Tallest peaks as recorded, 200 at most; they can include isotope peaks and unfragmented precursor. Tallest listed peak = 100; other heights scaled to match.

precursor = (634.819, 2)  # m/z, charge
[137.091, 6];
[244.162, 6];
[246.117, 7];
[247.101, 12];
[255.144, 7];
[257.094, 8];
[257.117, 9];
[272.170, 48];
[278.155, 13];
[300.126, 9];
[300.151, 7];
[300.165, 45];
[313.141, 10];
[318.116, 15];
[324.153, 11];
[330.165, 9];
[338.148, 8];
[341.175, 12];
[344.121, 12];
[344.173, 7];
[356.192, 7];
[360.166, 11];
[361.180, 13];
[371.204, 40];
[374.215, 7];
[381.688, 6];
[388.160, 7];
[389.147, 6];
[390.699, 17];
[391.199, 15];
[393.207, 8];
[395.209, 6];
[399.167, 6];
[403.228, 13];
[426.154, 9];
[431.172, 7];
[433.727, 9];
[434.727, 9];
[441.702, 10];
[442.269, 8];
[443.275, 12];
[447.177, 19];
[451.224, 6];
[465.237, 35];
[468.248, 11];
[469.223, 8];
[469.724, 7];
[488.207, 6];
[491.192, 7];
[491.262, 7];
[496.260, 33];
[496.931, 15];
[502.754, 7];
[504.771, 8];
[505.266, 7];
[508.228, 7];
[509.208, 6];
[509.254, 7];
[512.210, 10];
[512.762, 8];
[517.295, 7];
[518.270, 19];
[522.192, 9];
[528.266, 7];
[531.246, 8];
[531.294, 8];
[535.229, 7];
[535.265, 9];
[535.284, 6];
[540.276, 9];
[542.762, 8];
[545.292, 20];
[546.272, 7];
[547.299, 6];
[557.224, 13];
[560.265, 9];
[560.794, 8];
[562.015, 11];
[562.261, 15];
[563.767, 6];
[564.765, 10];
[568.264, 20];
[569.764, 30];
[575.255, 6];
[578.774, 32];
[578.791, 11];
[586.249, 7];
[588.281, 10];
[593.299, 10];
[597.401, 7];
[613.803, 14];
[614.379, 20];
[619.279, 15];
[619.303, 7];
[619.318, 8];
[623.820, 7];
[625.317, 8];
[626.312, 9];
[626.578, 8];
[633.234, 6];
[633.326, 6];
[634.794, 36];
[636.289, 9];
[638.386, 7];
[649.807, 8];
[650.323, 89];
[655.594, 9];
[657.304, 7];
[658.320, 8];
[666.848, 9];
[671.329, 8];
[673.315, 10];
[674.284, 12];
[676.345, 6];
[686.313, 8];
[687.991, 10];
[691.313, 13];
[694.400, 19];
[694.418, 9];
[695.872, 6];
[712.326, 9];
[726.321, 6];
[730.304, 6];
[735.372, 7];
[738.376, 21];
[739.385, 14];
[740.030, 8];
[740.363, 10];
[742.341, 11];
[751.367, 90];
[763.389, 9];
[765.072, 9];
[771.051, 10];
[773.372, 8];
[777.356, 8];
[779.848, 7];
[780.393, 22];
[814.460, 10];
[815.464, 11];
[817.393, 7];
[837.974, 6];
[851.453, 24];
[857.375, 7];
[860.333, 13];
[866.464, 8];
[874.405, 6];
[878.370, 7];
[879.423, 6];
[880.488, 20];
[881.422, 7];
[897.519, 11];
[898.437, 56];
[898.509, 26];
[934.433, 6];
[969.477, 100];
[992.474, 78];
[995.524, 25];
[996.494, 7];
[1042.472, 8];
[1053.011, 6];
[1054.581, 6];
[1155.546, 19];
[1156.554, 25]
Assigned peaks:
m/z 465.24: y5+
m/z 593.30: y6+
m/z 650.32: y7+
m/z 751.37: y8+
m/z 898.44: y9+
m/z 969.48: y10+
m/z 1155.55: y11+
m/z 300.17: b2+
m/z 371.20: b3+
m/z 518.27: b4+
m/z 619.32: b5+
m/z 676.35: b6+
m/z 881.42: y9-NH3+
m/z 569.76: y11-NH3++
m/z 658.32: b6-H2O+
m/z 272.17: a2+
m/z 626.31: precursor-NH3++
m/z 1156.55: y11+ 13C
Call: LWAFTGQGFGGK (0.99)
PTMs: none
Calculated monoisotopic mass: 1267.6350 Da
Explained intensity: 30%
Backbone bonds with an ion: 7 of 11
Observed mass: 1267.623 Da
Stretches of unproven order: G8-K12

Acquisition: Digest: trypsin.